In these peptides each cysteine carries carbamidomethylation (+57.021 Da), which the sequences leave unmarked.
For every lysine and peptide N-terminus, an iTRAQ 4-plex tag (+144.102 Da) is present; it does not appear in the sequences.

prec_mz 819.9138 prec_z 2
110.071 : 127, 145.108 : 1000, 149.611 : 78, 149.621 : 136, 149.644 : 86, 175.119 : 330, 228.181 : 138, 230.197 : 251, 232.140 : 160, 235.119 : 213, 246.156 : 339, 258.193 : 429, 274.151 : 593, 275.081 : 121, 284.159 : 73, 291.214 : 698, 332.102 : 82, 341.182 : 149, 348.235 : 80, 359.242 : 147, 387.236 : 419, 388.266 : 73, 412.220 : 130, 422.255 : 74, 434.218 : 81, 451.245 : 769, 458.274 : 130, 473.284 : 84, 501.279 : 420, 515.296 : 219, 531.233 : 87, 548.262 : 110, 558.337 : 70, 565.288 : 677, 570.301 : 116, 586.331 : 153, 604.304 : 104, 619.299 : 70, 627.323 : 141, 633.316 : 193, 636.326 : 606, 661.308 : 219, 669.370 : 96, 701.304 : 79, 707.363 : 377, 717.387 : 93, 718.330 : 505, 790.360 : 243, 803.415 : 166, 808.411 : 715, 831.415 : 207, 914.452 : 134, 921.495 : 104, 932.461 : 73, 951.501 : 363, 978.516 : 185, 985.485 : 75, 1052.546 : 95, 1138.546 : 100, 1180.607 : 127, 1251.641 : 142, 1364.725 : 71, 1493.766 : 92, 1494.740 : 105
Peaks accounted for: 145.11 [cleaved tag], 230.20 [a1], 258.19 [b1], 275.08 [int. NC], 291.21 [y1], 332.10 [int. NCG], 359.24 [a2], 387.24 [b2], 434.22 [y2-NH3], 451.25 [y2], 473.28 [a3], 501.28 [b3], 548.26 [y3-NH3], 565.29 [y3], 619.30 [y4-NH3], 633.32 [a4], 636.33 [y4], 661.31 [b4], 701.30 [b5-NH3], 707.36 [y5], 718.33 [b5], 803.42 [a6], 808.41 [y6], 831.42 [b6], 914.45 [b7-H2O], 921.50 [y7], 932.46 [b7], 978.52 [y8], 985.49 [b8-H2O], 1138.55 [y9]
Likeliest peptide: LENCGITAANCK (99%)
Modified residues: only the fixed ones | Chemical formula: C61[13C]6H115N19[15N]2O22S2 | Calculated mass: 1637.8109 Da | Precursor mass error: +1.3 ppm | Share of listed intensity explained: 63% | Backbone bonds with an ion: 11 of 11 | Source protein: Ribonuclease inhibitor (Rnh1, Q91VI7) | Protein's organism: Mus musculus | Observed mass: 1637.813 Da | Order not fixed by the main ion series: none

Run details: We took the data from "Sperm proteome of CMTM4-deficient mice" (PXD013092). The sample was obtained from Mus musculus. Recorded for this sample: material: sperm; itraq mix: Cmtm4 knockout and wild type. Cleaved with trypsin. Tandem mass spectra were obtained on Q Exactive.